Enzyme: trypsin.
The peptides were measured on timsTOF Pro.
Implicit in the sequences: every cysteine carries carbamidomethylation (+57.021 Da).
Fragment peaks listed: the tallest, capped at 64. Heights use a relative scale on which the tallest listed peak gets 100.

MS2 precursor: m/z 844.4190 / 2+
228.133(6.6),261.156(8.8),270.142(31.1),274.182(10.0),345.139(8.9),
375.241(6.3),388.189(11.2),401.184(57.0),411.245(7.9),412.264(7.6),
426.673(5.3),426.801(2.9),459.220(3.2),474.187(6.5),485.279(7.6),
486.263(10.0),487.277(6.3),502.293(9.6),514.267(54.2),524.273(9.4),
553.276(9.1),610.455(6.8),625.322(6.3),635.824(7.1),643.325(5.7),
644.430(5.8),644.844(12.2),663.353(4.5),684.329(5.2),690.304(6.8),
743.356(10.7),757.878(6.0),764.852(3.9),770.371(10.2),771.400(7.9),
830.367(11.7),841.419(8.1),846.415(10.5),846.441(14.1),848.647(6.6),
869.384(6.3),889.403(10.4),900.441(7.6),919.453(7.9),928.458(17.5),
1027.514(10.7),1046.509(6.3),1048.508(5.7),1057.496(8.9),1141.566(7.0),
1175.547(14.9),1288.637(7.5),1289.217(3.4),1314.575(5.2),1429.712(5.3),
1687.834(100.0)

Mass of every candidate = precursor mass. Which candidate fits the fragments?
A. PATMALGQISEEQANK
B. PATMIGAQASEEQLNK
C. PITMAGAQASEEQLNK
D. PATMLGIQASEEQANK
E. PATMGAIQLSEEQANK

(B)
Matching the b and y ions to the spectrum gives 4 for A, 10 for B, 8 for C, 4 for D and 4 for E.

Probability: 99%
Identified fragments: y2 at 261.156 | b3 at 270.142 | b4 at 401.184 | y4-NH3 at 485.279 | y4 at 502.293 | b5 at 514.267 | b6-H2O at 553.276 | y12-NH3^2+ at 635.824 | y6-NH3 at 743.356 | b9 at 841.419 | y8-H2O at 900.441 | b10 at 928.458 | y9 at 1046.509 | b11 at 1057.496 | b13 at 1314.575 | precursor at 1687.834